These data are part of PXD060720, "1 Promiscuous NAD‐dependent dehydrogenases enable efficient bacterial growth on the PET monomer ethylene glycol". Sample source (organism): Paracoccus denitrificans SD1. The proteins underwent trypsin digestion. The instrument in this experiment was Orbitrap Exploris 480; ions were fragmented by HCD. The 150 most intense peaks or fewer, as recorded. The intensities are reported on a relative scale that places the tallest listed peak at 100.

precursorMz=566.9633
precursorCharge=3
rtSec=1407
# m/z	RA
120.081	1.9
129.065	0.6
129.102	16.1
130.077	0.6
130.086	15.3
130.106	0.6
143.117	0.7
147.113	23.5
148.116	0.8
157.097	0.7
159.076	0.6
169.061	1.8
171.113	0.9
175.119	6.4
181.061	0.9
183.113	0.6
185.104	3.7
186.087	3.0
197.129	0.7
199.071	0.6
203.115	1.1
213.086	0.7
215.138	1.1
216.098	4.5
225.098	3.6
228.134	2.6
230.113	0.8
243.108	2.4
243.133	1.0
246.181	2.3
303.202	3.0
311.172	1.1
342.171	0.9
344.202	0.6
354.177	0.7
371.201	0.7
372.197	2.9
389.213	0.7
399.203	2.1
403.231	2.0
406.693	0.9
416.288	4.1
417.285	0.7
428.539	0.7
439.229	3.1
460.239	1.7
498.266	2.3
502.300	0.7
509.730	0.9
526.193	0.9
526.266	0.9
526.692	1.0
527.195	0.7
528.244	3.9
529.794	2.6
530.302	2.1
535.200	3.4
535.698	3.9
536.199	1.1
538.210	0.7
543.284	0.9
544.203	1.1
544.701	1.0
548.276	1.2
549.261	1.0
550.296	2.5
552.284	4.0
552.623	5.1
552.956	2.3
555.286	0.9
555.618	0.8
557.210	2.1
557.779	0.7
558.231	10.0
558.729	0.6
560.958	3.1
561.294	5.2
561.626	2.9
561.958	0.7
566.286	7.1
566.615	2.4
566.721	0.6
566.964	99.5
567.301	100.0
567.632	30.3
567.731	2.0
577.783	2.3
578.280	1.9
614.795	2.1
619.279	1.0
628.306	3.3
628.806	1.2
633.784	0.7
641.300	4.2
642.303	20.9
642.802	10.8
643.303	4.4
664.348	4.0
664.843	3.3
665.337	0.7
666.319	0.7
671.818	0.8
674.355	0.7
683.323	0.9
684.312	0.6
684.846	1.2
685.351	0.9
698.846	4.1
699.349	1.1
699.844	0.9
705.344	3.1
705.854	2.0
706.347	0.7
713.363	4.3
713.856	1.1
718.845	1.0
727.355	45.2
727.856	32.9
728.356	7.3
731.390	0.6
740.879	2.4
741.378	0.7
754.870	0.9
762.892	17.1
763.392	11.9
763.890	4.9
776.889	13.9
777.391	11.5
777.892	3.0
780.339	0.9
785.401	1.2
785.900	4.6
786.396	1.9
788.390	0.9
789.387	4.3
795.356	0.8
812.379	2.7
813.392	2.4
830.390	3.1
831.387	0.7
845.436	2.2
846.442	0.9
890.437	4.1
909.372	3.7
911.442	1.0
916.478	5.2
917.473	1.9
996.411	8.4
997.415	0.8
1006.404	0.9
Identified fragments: y1-H2O 129.102 | y1-NH3 130.086 | y1-H2O 13C 130.106 | int LG-CO 143.117 | y1 147.113 | y1 13C 148.116 | int GV 157.097 | int LG 171.113 | b2-NH3 199.071 | int EL-CO 215.138 | b2 216.098 | int EL 243.133 | y2 246.181 | y3 303.202 | a3 344.202 | b3 372.197 | b7^2 399.203 | y4 416.288 | b5 526.266 | b9^2 528.244 | y9^2 529.794 | precursor-H2O^3 560.958 | precursor-NH3^3 561.294 | precursor-NH3^3 13C 561.626 | precursor-NH3^3 13C2 561.958 | precursor^3 566.964 | precursor^3 13C 567.301 | precursor^3 13C2 567.632 | b10^2 577.783 | b10^2 13C 578.280 | b11-NH3^2 633.784 | b6 641.300 | b11^2 642.303 | b11^2 13C 642.802 | b11^2 13C2 643.303 | y12^2 664.348 | b12^2 698.846 | b12^2 13C 699.349 | b13-NH3^2 718.845 | b13^2 727.355 | b13^2 13C 727.856 | b13^2 13C2 728.356 | b14^2 776.889 | b14^2 13C 777.391 | b14^2 13C2 777.892
Sequences that fit:
1. TNRPGDREEVELGVK [0.99]
Modifications: none
Chemical formula: C70H119N23O26
Theoretical neutral mass: 1697.8697 Da
Precursor error: -0.9 ppm
Bonds covered: 11 of 14
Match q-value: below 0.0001
Protein match: ATP-dependent Clp protease adapter protein ClpS (clpS, A1B2V9)
Stretches of unproven order: T1-N2, P4-G5